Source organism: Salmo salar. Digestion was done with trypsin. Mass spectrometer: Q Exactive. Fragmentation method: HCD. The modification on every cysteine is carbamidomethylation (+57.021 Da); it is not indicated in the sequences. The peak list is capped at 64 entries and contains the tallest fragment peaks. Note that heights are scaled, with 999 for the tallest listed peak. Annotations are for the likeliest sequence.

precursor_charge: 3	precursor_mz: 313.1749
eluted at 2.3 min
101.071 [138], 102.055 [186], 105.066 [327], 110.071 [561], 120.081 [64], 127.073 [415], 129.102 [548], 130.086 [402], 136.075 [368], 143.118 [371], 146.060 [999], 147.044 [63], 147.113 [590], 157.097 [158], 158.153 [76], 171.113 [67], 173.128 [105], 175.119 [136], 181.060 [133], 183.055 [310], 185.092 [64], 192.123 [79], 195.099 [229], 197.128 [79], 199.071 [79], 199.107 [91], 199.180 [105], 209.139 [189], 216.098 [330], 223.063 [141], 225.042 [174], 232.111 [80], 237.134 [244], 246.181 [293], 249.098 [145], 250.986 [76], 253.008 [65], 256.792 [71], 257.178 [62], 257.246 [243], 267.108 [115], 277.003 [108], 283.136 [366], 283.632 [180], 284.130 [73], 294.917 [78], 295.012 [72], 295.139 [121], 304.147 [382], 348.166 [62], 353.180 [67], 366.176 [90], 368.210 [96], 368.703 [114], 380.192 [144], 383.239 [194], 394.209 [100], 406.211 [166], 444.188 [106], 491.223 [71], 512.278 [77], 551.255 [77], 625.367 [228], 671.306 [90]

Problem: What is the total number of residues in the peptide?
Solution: Its length is 8 residues.

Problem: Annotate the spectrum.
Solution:
- 147.113: y1 +K
- 246.181: y2 +V
- 383.239: y3 +H
- 192.123: y3++
- 512.278: y4 +E
- 625.367: y5 +L
- 185.092: b2 +PS
- 129.102: y1-H2O
- 130.086: y1-NH3
- 368.210: y6-H2O++
- 368.703: y6-NH3++
- 295.139: b3-H2O
- 157.097: a2
- 348.166: internal EHV-H2O
- 366.176: internal EHV
- 380.192: internal LEH
- 101.071: Q immonium
- 102.055: E immonium
- 110.071: H immonium

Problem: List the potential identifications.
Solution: PSQLEHVK
ID confidence: 99%

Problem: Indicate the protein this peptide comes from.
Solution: Apolipoprotein A-I (apoa1, P27007), residues 26 to 33; it is shared, with other genes numbering 2.